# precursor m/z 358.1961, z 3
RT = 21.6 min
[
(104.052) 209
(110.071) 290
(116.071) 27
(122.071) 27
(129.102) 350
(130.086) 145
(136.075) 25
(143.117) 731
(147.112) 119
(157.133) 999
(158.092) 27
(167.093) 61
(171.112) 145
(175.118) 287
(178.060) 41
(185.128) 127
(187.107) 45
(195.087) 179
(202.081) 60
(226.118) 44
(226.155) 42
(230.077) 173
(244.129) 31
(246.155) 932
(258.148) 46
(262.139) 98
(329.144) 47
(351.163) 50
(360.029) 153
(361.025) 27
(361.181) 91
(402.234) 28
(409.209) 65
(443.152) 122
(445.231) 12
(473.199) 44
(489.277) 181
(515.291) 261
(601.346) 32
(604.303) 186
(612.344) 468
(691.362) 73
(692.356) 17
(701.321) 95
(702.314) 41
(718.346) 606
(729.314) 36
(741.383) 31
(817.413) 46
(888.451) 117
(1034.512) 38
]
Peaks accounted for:
175.118	y1
246.155	y2
361.181	y3
489.277	y4
604.303	y5
718.346	y6
817.413	y7
409.209	y7 2+
888.451	y8
185.128	b2
158.092	y1-NH3
701.321	y6-NH3
351.163	y6-NH3 2+
157.133	a2
143.117	internal AV-CO
171.112	internal AV
202.081	internal ND-CO
230.077	internal ND
244.129	internal DK
329.144	internal VND
473.199	internal NDKD
Suggested sequence: ALAVNDKDAR, near certain, 99%
Matched intensity: 62%; Cleavages seen: 8 of 9; Source protein: Uncharacterized protein (HMPREF9195_01049, A0AA87TF90); Location: 495-504; Measured neutral mass: 1071.566 Da; Order taken from the database: A1-L2

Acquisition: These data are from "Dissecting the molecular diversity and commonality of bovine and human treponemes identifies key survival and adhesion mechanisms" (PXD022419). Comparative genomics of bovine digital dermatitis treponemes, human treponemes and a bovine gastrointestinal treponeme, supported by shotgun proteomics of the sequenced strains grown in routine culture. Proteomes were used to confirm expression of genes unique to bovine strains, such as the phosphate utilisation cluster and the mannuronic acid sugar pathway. Sample conditions: material: cell pellet. Digested with trypsin. Which instrument? Q Exactive.